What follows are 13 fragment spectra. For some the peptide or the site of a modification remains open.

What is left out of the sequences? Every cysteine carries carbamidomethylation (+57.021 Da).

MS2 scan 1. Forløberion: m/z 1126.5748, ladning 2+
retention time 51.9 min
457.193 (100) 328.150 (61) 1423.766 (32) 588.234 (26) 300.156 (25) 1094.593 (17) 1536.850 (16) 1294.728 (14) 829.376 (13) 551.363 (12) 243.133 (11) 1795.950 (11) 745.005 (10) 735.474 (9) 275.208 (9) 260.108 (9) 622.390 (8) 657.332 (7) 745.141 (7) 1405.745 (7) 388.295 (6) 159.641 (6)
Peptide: [+27.9949]-ADLEMQIESLTEELAYLKK
ID confidence: highly likely
Matched peaks: 275.208 y2+; 388.295 y3+; 622.390 y5+; 735.474 y6+; 1294.728 y11+; 1423.766 y12+; 1536.850 y13+; 1795.950 y15+; 328.150 b3+; 457.193 b4+; 588.234 b5+; 829.376 b7+; 1405.745 y12-H2O+; 300.156 a3+; 243.133 LE internal; 260.108 MQ internal

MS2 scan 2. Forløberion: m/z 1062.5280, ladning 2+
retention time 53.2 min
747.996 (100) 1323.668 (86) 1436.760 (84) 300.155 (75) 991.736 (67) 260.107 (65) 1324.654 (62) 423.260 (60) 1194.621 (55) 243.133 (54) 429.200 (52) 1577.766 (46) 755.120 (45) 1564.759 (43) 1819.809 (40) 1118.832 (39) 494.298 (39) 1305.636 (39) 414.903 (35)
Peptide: ADLEMQIES[+27.9949]LTEELAYLK
ID confidence: less likely
Lower-ranked matches: ADLEMQIESLT[+27.9949]EELAYLK, less likely
Too few site-determining ions to place the modification firmly.
Matched peaks for the leading candidate: 423.260 y3+; 494.298 y4+; 1194.621 y10+; 1323.668 y11+; 1436.760 y12+; 300.155 b3+; 429.200 b4+; 243.133 LE internal; 260.107 MQ internal

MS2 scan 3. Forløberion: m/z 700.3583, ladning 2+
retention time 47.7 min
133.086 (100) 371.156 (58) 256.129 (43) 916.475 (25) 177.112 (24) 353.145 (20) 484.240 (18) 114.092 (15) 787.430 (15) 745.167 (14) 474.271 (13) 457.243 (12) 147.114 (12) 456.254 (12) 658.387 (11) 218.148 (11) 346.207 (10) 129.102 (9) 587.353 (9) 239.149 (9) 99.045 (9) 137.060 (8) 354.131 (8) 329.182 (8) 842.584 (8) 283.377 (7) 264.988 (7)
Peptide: [+27.9949]-LNDLEEALQQAK
ID confidence: highly likely
Matched peaks: 147.114 y1+; 218.148 y2+; 346.207 y3+; 474.271 y4+; 587.353 y5+; 658.387 y6+; 787.430 y7+; 916.475 y8+; 256.129 b2+; 371.156 b3+; 484.240 b4+; 129.102 y1-H2O+; 329.182 y3-NH3+; 456.254 y4-H2O+; 457.243 y4-NH3+; 353.145 b3-H2O+; 354.131 b3-NH3+; 114.092 a1+

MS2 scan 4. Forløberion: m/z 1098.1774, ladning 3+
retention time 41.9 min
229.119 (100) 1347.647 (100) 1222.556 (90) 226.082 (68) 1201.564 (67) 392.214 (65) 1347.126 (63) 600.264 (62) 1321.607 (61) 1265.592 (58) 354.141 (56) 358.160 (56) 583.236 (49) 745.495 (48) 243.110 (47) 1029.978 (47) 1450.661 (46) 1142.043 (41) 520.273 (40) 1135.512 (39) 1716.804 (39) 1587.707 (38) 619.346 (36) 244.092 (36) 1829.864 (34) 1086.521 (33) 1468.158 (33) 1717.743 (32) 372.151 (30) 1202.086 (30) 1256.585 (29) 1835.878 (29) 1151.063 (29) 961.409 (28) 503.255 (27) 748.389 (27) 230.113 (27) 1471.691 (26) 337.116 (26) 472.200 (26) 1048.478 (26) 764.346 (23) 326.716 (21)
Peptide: DIENQYETQITQIEHEVSSS[+27.9949]GQEVQSSAK
ID confidence: more likely than not
Lower-ranked matches: DIENQYETQITQIEHEVSS[+27.9949]SGQEVQSSAK, less likely
Too few site-determining ions to place the modification firmly.
Matched peaks for the leading candidate: 392.214 y4+; 520.273 y5+; 619.346 y6+; 748.389 y7+; 1048.478 y10+; 1135.512 y11+; 1222.556 y12+; 1321.607 y13+; 1450.661 y14+; 1587.707 y15+; 1829.864 y17+; 1029.978 y19++; 1086.521 y20++; 1265.592 y23++; 1347.126 y24++; 1468.158 y26++; 229.119 b2+; 358.160 b3+; 472.200 b4+; 600.264 b5+; 503.255 y5-NH3+; 1142.043 y21-NH3++; 1256.585 y23-H2O++; 583.236 b5-NH3+; 226.082 EN-H2O internal; 230.113 TQ internal; 243.110 NQ internal; 244.092 EN internal; 354.141 ENQ-H2O internal; 372.151 ENQ internal

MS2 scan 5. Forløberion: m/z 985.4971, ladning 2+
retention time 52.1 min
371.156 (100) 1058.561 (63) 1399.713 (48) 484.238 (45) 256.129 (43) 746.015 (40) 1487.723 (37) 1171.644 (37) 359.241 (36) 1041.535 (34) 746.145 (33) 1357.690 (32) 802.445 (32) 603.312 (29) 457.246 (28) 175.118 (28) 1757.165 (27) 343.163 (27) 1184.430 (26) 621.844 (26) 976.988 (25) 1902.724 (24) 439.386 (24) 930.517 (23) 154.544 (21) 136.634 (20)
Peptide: [+27.9949]-LNDLEDALQQAKEDLAR
ID confidence: highly likely
Matched peaks: 175.118 y1+; 359.241 y3+; 603.312 y5+; 802.445 y7+; 930.517 y8+; 1058.561 y9+; 1171.644 y10+; 621.844 y11++; 1357.690 y12+; 256.129 b2+; 371.156 b3+; 484.238 b4+; 457.246 y4-NH3+; 1041.535 y9-NH3+; 343.163 a3+; 976.988 p-NH3++

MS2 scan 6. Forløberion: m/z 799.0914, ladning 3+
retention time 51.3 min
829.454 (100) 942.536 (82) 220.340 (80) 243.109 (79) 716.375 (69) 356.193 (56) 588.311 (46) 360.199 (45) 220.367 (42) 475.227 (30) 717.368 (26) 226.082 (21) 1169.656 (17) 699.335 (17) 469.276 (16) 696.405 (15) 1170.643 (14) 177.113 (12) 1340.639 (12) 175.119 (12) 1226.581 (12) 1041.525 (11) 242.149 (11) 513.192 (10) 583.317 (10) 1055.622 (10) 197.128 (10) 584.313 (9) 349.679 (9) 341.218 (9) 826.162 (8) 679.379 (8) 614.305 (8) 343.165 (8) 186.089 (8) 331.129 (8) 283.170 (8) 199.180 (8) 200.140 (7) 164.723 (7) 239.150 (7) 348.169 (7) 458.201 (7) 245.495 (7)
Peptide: NQILNLT[+27.9949]TDNANILLQIDNAR
ID confidence: about even
Lower-ranked matches: NQILNLTT[+27.9949]DNANILLQIDNAR, about even
Too few site-determining ions to place the modification firmly.
Matched peaks for the leading candidate: 175.119 y1+; 360.199 y3+; 475.227 y4+; 588.311 y5+; 716.375 y6+; 829.454 y7+; 942.536 y8+; 1055.622 y9+; 1169.656 y10+; 243.109 b2+; 356.193 b3+; 469.276 b4+; 583.317 b5+; 696.405 b6+; 1041.525 b9+; 1340.639 b12+; 458.201 y4-NH3+; 699.335 y6-NH3+; 349.679 y6-H2O++; 226.082 b2-NH3+; 679.379 b6-NH3+; 186.089 NA internal; 242.149 QI internal; 341.218 ILN internal

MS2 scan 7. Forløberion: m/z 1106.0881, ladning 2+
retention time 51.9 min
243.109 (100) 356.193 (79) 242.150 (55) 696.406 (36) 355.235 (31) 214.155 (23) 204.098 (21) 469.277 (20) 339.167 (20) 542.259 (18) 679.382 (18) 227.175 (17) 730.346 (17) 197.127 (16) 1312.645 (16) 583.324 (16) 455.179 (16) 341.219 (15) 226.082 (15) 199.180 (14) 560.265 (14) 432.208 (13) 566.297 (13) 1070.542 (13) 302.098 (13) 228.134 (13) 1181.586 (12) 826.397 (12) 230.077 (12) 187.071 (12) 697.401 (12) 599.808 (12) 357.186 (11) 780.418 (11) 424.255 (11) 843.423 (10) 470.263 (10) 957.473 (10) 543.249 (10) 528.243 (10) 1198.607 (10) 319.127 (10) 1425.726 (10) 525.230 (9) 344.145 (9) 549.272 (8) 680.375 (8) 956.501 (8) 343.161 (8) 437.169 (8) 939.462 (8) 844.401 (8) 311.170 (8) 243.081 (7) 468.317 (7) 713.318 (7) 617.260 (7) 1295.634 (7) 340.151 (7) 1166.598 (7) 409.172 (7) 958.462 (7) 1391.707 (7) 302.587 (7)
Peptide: NQILNLTTDNANILLQIDNA
ID confidence: almost certain
Matched peaks: 204.098 y2+; 319.127 y3+; 432.208 y4+; 560.265 y5+; 243.109 b2+; 356.193 b3+; 469.277 b4+; 583.324 b5+; 696.406 b6+; 1198.607 b11+; 1312.645 b12+; 1425.726 b13+; 187.071 y2-NH3+; 302.098 y3-NH3+; 542.259 y5-H2O+; 543.249 y5-NH3+; 226.082 b2-NH3+; 339.167 b3-NH3+; 566.297 b5-NH3+; 679.382 b6-NH3+; 780.418 b7-NH3+; 1181.586 b11-NH3+; 1295.634 b12-NH3+; 199.180 IL-CO internal; 214.155 QI-CO internal; 227.175 IL internal; 228.134 LN internal; 230.077 DN internal; 242.150 QI internal; 341.219 ILN internal; 343.161 IDN internal; 355.235 QIL internal; 468.317 ILLQ internal; 470.263 LQID internal

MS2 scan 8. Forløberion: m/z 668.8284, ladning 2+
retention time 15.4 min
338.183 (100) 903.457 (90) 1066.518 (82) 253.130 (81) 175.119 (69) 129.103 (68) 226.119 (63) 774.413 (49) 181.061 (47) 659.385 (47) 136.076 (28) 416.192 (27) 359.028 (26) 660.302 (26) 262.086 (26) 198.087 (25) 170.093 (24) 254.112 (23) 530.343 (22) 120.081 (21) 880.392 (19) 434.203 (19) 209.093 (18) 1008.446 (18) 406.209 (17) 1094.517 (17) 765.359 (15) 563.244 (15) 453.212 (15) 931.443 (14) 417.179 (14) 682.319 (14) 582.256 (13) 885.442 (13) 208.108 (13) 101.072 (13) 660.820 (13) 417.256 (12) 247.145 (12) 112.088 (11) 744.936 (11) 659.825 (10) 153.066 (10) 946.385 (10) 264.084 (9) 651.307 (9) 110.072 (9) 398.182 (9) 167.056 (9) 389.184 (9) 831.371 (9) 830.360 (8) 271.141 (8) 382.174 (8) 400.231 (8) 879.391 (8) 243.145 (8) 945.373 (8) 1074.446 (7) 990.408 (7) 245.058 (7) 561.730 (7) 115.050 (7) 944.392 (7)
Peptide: [+27.9949]-NKYEDEINKR
ID confidence: highly likely
Matched peaks: 175.119 y1+; 417.256 y3+; 530.343 y4+; 659.385 y5+; 774.413 y6+; 903.457 y7+; 1066.518 y8+; 271.141 b2+; 434.203 b3+; 563.244 b4+; 400.231 y3-NH3+; 885.442 y7-H2O+; 253.130 b2-H2O+; 254.112 b2-NH3+; 416.192 b3-H2O+; 417.179 b3-NH3+; 115.050 a1+; 243.145 a2+; 406.209 a3+; 659.825 p-H2O++; 112.088 immonium R-NH3; 136.076 immonium Y

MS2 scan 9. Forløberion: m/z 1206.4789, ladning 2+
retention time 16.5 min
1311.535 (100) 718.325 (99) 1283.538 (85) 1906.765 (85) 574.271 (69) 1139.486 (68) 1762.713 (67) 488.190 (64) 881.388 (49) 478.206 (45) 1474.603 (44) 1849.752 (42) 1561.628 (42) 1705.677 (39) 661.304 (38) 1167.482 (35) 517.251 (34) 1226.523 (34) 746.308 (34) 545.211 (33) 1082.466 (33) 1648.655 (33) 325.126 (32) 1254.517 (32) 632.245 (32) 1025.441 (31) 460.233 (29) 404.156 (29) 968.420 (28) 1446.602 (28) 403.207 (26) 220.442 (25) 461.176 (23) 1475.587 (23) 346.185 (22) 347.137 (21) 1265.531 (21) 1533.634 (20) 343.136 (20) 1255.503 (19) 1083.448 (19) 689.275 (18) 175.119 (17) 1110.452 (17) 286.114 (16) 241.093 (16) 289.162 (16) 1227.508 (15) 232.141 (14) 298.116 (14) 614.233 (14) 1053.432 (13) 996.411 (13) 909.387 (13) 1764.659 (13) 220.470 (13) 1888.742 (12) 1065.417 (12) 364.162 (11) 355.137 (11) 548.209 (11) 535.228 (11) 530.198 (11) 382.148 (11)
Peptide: GGGGGGYGSGGSS[+27.9949]YGSGGGSYGSGGGGGGGR
ID confidence: about even
Lower-ranked matches: GGGGGGYGSGGS[+27.9949]SYGSGGGSYGSGGGGGGGR, less likely; GGGGGGYGSGGSSYGS[+27.9949]GGGSYGSGGGGGGGR, less likely
Too few site-determining ions to place the modification firmly.
Matched peaks for the leading candidate: 175.119 y1+; 232.141 y2+; 289.162 y3+; 346.185 y4+; 403.207 y5+; 517.251 y7+; 574.271 y8+; 661.304 y9+; 718.325 y10+; 881.388 y11+; 968.420 y12+; 1025.441 y13+; 1082.466 y14+; 1139.486 y15+; 1226.523 y16+; 1283.538 y17+; 1446.602 y18+; 1561.628 y19+; 1648.655 y20+; 1705.677 y21+; 1762.713 y22+; 1849.752 y23+; 1906.765 y24+; 286.114 b5+; 343.136 b6+; 1265.531 y17-H2O+; 1888.742 y24-H2O+; 325.126 b6-H2O+; 488.190 b7-H2O+; 545.211 b8-H2O+; 632.245 b9-H2O+

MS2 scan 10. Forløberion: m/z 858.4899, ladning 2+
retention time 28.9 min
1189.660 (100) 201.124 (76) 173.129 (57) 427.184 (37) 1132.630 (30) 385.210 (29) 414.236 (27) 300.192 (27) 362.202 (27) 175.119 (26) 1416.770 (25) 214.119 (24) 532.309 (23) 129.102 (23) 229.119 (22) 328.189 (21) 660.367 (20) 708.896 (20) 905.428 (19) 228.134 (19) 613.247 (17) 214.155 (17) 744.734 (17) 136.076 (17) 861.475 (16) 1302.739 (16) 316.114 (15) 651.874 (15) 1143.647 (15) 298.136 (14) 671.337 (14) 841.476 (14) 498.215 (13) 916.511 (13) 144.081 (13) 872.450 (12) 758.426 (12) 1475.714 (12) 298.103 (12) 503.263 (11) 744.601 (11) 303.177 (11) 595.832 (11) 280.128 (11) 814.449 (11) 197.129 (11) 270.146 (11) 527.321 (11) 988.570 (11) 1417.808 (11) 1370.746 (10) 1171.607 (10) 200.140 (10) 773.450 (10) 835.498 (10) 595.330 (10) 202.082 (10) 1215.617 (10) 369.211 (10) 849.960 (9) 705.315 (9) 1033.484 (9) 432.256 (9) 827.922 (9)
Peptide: SLVNLGGSKSIS[+27.9949]ISVAR
ID confidence: more likely than not
Lower-ranked matches: SLVNLGGSKSISIS[+27.9949]VAR, less likely
Too few site-determining ions to place the modification firmly.
Matched peaks for the leading candidate: 175.119 y1+; 432.256 y4+; 660.367 y6+; 773.450 y7+; 988.570 y9+; 1132.630 y11+; 1189.660 y12+; 595.330 y12++; 1302.739 y13+; 651.874 y13++; 1416.770 y14+; 708.896 y14++; 758.426 y15++; 201.124 b2+; 300.192 b3+; 414.236 b4+; 527.321 b5+; 173.129 a2+; 200.140 NL-CO internal; 202.082 GGS internal; 214.119 VN internal; 228.134 NL internal; 229.119 IS[+27.9949] internal; 595.832 y12++ M+1

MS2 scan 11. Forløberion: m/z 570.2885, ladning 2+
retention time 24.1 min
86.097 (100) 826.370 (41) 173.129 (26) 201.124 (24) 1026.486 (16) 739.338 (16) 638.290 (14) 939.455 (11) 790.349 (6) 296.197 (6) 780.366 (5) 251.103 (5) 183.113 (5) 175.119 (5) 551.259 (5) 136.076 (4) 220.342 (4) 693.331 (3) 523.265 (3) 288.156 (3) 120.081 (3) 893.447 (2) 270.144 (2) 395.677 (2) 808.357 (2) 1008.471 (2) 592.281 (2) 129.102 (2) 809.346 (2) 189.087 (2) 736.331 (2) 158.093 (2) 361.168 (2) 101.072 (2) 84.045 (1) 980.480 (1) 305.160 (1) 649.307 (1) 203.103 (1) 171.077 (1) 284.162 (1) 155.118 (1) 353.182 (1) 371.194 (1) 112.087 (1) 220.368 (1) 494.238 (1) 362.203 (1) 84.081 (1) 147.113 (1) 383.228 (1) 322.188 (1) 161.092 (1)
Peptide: ISISTSGGS[+27.9949]FR
ID confidence: highly likely
Matched peaks: 175.119 y1+; 322.188 y2+; 494.238 y4+; 551.259 y5+; 638.290 y6+; 739.338 y7+; 826.370 y8+; 939.455 y9+; 1026.486 y10+; 201.124 b2+; 158.093 y1-NH3+; 305.160 y2-NH3+; 361.168 y7-H2O++; 808.357 y8-H2O+; 809.346 y8-NH3+; 1008.471 y10-H2O+; 183.113 b2-H2O+; 296.197 b3-H2O+; 383.228 b4-H2O+; 173.129 a2+; 161.092 ST-CO internal; 171.077 ST-H2O internal; 189.087 ST internal; 270.144 SIS-H2O internal; 288.156 SIS internal; 86.097 immonium L/I; 112.087 immonium R-NH3; 120.081 immonium F

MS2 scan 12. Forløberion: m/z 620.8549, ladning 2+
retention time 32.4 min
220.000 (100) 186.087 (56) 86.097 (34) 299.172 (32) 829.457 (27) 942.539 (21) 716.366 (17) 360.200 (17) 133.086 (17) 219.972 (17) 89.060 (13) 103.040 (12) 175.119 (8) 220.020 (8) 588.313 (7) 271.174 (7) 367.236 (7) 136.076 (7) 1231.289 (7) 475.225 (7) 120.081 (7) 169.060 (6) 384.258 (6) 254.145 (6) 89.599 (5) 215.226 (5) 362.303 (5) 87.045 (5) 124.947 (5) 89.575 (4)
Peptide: ANILLQIDNAR
ID confidence: almost certain
Matched peaks: 175.119 y1+; 360.200 y3+; 475.225 y4+; 588.313 y5+; 716.366 y6+; 829.457 y7+; 942.539 y8+; 186.087 b2+; 299.172 b3+; 169.060 b2-NH3+; 271.174 a3+; 86.097 immonium L/I

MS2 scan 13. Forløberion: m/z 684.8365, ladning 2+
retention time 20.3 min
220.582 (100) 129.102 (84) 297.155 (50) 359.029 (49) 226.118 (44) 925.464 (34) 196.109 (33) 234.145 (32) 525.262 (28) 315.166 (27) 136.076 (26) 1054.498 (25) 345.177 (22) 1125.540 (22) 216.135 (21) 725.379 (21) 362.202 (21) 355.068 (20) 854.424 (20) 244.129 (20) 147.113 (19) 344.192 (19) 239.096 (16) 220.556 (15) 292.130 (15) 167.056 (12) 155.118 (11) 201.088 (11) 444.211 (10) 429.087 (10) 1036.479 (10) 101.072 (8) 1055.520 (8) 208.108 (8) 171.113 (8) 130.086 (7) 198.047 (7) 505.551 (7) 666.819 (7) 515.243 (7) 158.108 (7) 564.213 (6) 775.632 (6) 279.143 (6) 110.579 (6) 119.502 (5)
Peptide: [+27.9949]-SKAEAESLYQSK
ID confidence: highly likely
Matched peaks: 147.113 y1+; 234.145 y2+; 362.202 y3+; 525.262 y4+; 725.379 y6+; 854.424 y7+; 925.464 y8+; 1054.498 y9+; 1125.540 y10+; 244.129 b2+; 315.166 b3+; 444.211 b4+; 515.243 b5+; 129.102 y1-H2O+; 130.086 y1-NH3+; 344.192 y3-H2O+; 345.177 y3-NH3+; 226.118 b2-H2O+; 297.155 b3-H2O+; 216.135 a2+; 201.088 AE internal; 292.130 YQ internal; 101.072 immonium Q; 136.076 immonium Y

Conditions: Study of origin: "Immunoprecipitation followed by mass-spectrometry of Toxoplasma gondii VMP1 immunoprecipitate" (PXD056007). This sample is of Toxoplasma gondii RH origin. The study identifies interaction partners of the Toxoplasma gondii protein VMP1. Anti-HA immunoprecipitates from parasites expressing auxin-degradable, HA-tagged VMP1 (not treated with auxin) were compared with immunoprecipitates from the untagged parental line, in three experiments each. Sample conditions: strain: RH TIR1; material: tachyzoites grown in human foreskin fibroblasts; genotype: parental (RHTIR1); treatment: no auxin (IAA); time: 48 h post-infection; extract: anti-HA immunoprecipitate. The enzyme used for digestion was trypsin. Recorded with HCD fragmentation (instrument: Q Exactive HF).